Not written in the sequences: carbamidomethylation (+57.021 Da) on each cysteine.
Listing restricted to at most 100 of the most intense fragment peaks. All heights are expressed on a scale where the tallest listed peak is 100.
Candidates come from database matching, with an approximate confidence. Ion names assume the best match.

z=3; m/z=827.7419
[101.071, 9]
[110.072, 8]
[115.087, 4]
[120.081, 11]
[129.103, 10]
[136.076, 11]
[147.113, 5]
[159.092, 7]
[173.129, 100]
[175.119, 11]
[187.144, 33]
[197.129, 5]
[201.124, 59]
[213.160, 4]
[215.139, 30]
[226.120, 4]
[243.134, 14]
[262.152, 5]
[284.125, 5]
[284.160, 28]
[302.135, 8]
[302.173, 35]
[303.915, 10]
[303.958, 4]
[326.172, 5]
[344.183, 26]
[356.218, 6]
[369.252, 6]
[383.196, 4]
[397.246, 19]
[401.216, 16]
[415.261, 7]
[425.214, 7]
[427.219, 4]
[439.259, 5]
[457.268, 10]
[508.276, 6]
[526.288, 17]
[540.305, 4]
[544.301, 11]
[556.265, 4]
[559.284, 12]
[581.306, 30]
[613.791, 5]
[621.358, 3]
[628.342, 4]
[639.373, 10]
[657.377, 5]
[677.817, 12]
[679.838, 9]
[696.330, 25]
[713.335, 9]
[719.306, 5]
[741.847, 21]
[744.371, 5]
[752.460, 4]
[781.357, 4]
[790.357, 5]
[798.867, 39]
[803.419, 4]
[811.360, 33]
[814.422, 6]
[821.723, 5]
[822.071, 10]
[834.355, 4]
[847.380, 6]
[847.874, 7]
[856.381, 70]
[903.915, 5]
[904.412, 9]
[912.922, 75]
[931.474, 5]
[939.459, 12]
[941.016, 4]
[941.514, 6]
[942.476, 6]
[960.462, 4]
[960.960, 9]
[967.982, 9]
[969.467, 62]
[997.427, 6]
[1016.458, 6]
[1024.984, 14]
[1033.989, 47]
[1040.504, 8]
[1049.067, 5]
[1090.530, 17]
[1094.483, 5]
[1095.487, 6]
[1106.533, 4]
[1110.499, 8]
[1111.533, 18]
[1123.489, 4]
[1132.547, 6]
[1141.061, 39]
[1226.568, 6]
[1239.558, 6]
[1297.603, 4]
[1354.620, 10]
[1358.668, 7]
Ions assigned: immonium Y (136.076), a(2) (173.129), y(1) (175.119), internal TL-CO (187.144), internal TL-H2O (197.129), b(2) (201.124), internal TL (215.139), internal LE (243.134), y(2) (262.152), b(3)-H2O (284.160), b(3) (302.173), internal TLE-H2O (326.172), internal TLE (344.183), internal LEL (356.218), b(4)-H2O (397.246), b(4) (415.261), y(3) (425.214), internal TLEL (457.268), b(5)-H2O (526.288), b(5) (544.301), y(5) (581.306), y(11)²⁺ (613.791), b(6)-H2O (639.373), b(6) (657.377), y(13)²⁺ (677.817), y(6) (696.330), y(14)²⁺ (713.335), y(15)²⁺ (741.847), b(7)-H2O (752.460), y(16)-NH3²⁺ (790.357), y(16)²⁺ (798.867), y(7) (811.360), precursor-NH3³⁺ (822.071), y(17)-H2O²⁺ (847.380), y(17)-NH3²⁺ (847.874), y(17)²⁺ (856.381), y(18)-H2O²⁺ (903.915), y(18)-NH3²⁺ (904.412), y(18)²⁺ (912.922), y(8) (939.459), y(19)-H2O²⁺ (960.462), y(19)-NH3²⁺ (960.960), y(19)²⁺ (969.467), y(20)-H2O²⁺ (1024.984), y(20)²⁺ (1033.989), y(9) (1040.504), y(21)²⁺ (1090.530), y(10) (1111.533), y(22)-NH3²⁺ (1132.547), y(22)²⁺ (1141.061), y(11) (1226.568), y(12) (1297.603), y(13) (1354.620)
ID: TVTLELLDNGAGADATKN[Deamidated]DGVYSR (prob. 0.99)
Modifications: deamidation on N18 | Calculated monoisotopic mass: 2480.2031 Da | Intensity explained: 79% | Cleavages seen: 21 of 23 | Protein: Calcium-activated chloride channel regulator 1 (Clca1, Q9D7Z6) | Position in protein: 638-661 | Organism: Mus musculus

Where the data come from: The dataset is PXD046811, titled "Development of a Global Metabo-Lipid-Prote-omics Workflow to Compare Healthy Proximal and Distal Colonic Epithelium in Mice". The sample derives from Mus musculus. Experimental condition: genotype: wild type; health: healthy. The enzyme used for digestion was trypsin. The instrument in this experiment was Q Exactive HF-X; ions were fragmented by HCD.